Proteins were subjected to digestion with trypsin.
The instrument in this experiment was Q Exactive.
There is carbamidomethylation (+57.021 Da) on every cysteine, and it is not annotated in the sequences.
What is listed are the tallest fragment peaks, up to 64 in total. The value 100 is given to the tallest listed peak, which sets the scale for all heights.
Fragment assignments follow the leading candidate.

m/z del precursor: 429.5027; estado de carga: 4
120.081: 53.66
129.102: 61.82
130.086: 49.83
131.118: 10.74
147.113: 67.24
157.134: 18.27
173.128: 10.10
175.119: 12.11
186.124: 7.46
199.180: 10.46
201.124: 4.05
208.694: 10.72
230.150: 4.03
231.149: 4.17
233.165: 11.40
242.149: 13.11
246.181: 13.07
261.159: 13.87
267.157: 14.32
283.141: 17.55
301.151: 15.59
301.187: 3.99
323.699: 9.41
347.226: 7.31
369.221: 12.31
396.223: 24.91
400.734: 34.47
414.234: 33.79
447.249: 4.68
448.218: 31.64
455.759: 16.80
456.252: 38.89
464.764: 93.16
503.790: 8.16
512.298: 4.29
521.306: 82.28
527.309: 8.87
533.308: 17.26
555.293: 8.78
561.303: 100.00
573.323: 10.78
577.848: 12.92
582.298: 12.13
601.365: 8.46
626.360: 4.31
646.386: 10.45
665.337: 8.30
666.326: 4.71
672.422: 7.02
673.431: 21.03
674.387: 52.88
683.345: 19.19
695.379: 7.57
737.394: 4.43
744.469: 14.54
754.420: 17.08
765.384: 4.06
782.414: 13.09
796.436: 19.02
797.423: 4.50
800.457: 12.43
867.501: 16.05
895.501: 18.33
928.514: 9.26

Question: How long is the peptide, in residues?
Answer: It contains 15 residues.

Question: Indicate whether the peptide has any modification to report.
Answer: Modifications to report: none.

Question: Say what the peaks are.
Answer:
mz,ion
147.113,y1
246.181,y2
347.226,y3
573.323,y5
800.457,y7
400.734,y7^2
928.514,y8
464.764,y8^2
521.306,y9^2
577.848,y10^2
301.151,b3
414.234,b4
561.303,b5
674.387,b6
129.102,y1-H2O
130.086,y1-NH3
455.759,y8-H2O^2
456.252,y8-NH3^2
512.298,y9-H2O^2
283.141,b3-H2O
396.223,b4-H2O
533.308,a5
173.128,TV-CO internal
186.124,GK internal
201.124,TV internal
233.165,IF-CO internal
242.149,LQ internal
261.159,IF internal
120.081,Imm-F

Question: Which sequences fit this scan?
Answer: DGKIFILQARPETVK
ID confidence: firm
Alternative assignments: none found

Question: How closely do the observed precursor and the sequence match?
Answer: Referenced to the computed m/z of 429.5017, the error is +2.3 ppm.

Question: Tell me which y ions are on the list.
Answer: y1, y2, y3, y5, y7, y8, y9 and y10.

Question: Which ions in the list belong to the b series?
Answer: b3, b4, b5 and b6.

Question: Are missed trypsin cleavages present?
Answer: missed=1; after K3.